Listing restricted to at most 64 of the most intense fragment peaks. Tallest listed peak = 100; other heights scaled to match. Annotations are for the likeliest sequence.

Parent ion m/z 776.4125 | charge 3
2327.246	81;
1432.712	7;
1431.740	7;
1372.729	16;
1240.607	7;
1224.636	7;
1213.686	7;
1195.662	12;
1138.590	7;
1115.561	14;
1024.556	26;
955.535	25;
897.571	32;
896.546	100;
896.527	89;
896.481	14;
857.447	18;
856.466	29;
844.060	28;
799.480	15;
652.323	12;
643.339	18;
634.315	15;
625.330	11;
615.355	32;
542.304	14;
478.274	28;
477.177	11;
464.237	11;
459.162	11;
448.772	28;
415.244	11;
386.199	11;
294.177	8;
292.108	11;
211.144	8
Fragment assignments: 615.355: y6, 799.480: y8, 896.527: y9, 448.772: y9++, 1372.729: y13, 542.304: b5, 643.339: b6, 856.466: b8, 955.535: b9, 1115.561: b10, 1431.740: b13, 1195.662: y12-NH3, 625.330: b6-H2O, 2327.246: parent, 211.144: internal PI, 386.199: internal ATNV, 477.177: internal C(+57.02)TSQ
Assignment: M(+15.99)PILATNVVC(+57.02)TSQPLAAQAGLR (90%)
Elemental formula: C99H171N29O31S2
Calculated monoisotopic mass: 2326.2137 Da
Precursor mass error: +0.8 ppm
Cleavages seen: 8 of 21
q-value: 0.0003
Observed mass: 2326.216 Da
Stretches of unproven order: M1-A5, N7-V8, T11-Q13, L15-A16, A17-R22

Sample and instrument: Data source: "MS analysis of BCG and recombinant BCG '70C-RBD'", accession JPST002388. The sample: organism: Mycobacterium bovis BCG; medium: Sauton medium; extract: SDS-PAGE gel band, in-gel trypsin digest. The protease here was trypsin. Run on TripleTOF 5600.